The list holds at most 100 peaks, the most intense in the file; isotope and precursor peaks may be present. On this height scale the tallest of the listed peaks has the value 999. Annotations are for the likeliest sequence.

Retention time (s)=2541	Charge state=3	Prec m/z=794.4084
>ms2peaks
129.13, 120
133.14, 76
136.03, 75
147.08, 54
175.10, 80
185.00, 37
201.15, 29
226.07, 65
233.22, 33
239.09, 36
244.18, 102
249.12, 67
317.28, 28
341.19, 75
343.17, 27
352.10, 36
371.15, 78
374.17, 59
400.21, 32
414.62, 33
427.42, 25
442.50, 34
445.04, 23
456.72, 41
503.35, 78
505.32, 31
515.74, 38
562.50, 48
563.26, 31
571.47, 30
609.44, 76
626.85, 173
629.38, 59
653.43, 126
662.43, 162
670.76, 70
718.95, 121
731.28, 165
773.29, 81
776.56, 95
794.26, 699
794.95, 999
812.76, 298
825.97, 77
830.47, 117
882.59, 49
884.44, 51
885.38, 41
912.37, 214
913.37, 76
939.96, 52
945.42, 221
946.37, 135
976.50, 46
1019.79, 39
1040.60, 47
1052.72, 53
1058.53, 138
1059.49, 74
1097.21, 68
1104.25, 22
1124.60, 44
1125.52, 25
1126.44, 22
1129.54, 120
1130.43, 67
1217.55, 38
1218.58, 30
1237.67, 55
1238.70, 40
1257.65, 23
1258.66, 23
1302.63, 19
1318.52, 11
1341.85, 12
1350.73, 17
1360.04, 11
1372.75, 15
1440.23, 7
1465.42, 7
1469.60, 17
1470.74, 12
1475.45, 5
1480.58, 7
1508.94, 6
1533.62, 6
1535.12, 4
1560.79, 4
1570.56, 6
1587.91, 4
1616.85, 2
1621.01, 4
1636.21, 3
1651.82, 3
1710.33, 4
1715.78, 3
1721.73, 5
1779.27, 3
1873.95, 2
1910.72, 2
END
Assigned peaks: y1+ at 175.10, y4+ at 374.17, y5+ at 503.35, y7+ at 731.28, y8+ at 830.47, y9+ at 945.42, y10+ at 1058.53, y11+ at 1129.54, y12+ at 1257.65, y12++ at 629.38, y13+ at 1372.75, y14+ at 1469.60, b6++ at 400.21, b7+ at 912.37, b7++ at 456.72, b8++ at 505.32, b9+ at 1124.60, b10++ at 626.85, b12++ at 718.95, b13++ at 776.56, b14++ at 825.97, b15++ at 882.59, b16++ at 939.96, b20++ at 1104.25, b11-H2O++ at 653.43, b13-H2O+ at 1533.62, a2+ at 249.12, a7+ at 884.44, b11++ or b5+ at 662.43, Imm-Y at 136.03, b7+ isotope at 913.37, y9+ isotope at 946.37, y10+ isotope at 1059.49, b9+ isotope at 1125.52, y11+ isotope at 1130.43, y14+ isotope at 1470.74
Peptide candidates:
1) YINDRHLPDKAIDVIDEAGAR: very strong
Mods: none | Formula: C103H165N31O34 | Mass error: -4.3 ppm | Backbone bonds with an ion: 13 of 20 | Observed mass: 2380.203 Da | Residues the ladder does not order: Y1-H6, A18-A20

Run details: Proteolysis: trypsin. Data were collected with HCD fragmentation on Orbitrap Fusion. Fragment m/z values are accurate only to about 0.5.